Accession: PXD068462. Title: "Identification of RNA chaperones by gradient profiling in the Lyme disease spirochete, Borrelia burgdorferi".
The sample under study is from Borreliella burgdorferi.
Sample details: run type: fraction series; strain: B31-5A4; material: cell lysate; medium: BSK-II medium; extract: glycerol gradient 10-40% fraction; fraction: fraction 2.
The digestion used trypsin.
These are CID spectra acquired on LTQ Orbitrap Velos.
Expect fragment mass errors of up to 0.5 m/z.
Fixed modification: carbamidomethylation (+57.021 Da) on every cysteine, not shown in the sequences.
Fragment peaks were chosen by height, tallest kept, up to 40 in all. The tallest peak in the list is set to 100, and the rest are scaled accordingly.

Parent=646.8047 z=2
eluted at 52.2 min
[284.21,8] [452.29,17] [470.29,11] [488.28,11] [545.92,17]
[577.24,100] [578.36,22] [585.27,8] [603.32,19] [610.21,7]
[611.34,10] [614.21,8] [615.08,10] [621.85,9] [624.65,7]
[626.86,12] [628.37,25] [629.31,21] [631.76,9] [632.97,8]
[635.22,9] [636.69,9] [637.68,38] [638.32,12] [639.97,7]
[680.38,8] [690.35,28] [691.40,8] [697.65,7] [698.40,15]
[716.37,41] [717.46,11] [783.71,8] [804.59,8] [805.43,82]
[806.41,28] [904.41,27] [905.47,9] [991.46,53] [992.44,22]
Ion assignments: 577.24 y(5); 690.35 y(6) +L; 805.43 y(7) +D; 904.41 y(8) +V; 991.46 y(9) +S; 545.92 y(10)²⁺ +V; 488.28 b(5); 603.32 b(6) +D; 716.37 b(7) +L; 284.21 b(3)-H2O; 470.29 b(5)-H2O; 585.27 b(6)-H2O; 698.40 b(7)-H2O; 637.68 prec-H2O²⁺; 578.36 y(5) isotope; 691.40 y(6) isotope; 717.46 b(7) isotope; 806.41 y(7) isotope; 905.47 y(8) isotope; 992.44 y(9) isotope
ID: N(deam)SVSVDLPGEM(ox)K
P(correct): 95%
Modifications: deamidation on N1 and oxidation on M11 | Molecular formula: C53H89N13O22S | Calculated mass: 1291.5966 Da | Mass error: -1.3 ppm | Intensity explained: 73% | Cleavages seen: 6 of 11 | Observed mass: 1291.595 Da | Order not fixed by the main ion series: N1-S2, P8-K12